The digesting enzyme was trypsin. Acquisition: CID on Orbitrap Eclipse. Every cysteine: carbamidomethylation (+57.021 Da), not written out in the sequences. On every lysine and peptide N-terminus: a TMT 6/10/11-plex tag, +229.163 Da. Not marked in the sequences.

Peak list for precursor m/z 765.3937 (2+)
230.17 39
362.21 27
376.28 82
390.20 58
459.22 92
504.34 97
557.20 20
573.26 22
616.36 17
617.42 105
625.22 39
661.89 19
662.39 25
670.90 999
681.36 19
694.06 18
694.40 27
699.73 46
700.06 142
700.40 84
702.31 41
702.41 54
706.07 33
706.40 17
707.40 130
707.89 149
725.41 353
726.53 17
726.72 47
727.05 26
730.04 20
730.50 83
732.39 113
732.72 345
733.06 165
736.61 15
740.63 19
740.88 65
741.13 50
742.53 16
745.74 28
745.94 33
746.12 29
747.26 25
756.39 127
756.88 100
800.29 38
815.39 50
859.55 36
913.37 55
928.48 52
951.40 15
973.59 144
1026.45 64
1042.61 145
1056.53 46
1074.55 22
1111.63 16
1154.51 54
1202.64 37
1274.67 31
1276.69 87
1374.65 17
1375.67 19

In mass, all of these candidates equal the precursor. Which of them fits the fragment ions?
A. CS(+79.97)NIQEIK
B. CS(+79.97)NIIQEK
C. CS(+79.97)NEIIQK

Option C, CS(+79.97)NEIIQK.

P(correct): 0.99
Labelled peaks:
  376.28 y1
  504.34 y2
  617.42 y3
  730.50 y4
  859.55 y5
  973.59 y6
  390.20 b1
  557.20 b2
  800.29 b4
  913.37 b5
  1026.45 b6
  1154.51 b7
  1042.61 y7-H3PO4
  459.22 b2-H3PO4
  573.26 b3-H3PO4
  702.31 b4-H3PO4
  815.39 b5-H3PO4
  928.48 b6-H3PO4
  1056.53 b7-H3PO4
  362.21 a1
  756.39 prec-H2O(2+)
  756.88 prec-NH3(2+)
  230.17 tag ion